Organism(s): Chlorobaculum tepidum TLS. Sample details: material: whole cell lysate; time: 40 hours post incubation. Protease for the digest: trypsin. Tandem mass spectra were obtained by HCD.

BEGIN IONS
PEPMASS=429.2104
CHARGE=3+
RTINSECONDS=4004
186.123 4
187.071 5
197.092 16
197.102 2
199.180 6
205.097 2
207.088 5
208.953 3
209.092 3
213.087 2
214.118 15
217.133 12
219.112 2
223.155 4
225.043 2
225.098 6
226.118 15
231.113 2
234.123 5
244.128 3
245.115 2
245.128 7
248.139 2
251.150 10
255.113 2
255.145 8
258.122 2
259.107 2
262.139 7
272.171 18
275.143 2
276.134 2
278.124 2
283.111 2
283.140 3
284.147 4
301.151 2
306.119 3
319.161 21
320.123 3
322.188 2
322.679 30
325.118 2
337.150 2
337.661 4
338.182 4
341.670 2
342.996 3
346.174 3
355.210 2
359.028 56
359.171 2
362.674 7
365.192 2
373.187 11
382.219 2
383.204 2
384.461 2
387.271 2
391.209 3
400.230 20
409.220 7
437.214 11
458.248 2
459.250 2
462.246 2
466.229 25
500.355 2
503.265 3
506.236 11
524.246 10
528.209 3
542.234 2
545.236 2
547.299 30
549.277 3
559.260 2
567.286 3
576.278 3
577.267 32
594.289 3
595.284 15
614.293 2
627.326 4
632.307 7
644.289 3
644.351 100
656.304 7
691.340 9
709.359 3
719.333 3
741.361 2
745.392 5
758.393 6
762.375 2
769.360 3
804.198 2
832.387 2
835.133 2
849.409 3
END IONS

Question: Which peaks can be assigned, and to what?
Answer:
| m/z | ion |
|---|---|
| 187.071 | b2 |
| 219.112 | b4(2+) |
| 244.128 | y2-18 |
| 245.115 | y2-17 |
| 262.139 | y2 |
| 301.151 | y3-18 |
| 319.161 | y3 |
| 320.123 | int(FGD) |
| 322.188 | int(ALH) |
| 338.182 | int(LHS) |
| 346.174 | y6(2+) |
| 373.187 | int(PQF) |
| 409.220 | a4 |
| 437.214 | b4 |
| 466.229 | y4 |
| 506.236 | b5-18 |
| 524.246 | b5 |
| 545.236 | int(PQFGD) |
| 567.286 | a6 |
| 576.278 | y5-18 |
| 577.267 | b6-18 |
| 594.289 | y5 |
| 595.284 | b6 |
| 691.340 | y6 |
| 762.375 | y7 |
| 832.387 | y8-17 |
| 849.409 | y8 |

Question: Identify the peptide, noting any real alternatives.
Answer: DALHSAPQFGDK (99%)
Likely co-fragmented peptide: VNPFQPR (2+), giving b2 214.118, y2 272.171, y3 400.230, y4 547.299, y5 644.351, y6 758.393